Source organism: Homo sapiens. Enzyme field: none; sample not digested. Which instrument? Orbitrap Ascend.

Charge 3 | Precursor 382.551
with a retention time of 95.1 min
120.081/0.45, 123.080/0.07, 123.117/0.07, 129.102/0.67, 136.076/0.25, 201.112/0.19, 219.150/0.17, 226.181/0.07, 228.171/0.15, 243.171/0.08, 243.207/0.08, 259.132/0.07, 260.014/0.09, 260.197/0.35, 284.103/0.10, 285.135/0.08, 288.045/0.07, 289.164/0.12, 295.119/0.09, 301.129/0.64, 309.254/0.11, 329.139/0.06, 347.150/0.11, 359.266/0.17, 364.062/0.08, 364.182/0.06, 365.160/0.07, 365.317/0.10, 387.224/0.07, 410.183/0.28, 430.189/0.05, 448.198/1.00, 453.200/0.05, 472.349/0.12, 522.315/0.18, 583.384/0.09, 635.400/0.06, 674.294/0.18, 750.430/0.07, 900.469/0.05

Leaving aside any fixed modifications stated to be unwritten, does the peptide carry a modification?
No, there is none to report.

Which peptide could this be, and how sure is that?
* YHFPELVKI	confident

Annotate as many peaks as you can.
m/z 260.197: y_2
m/z 359.266: y_3
m/z 472.349: y_4
m/z 301.129: b_2
m/z 448.198: b_3
m/z 674.294: b_5
m/z 243.171: y_2-NH3
m/z 583.384: y_5-H2O
m/z 430.189: b_3-H2O
m/z 228.171: internal VK
m/z 285.135: internal HF
m/z 120.081: imm F
m/z 136.076: imm Y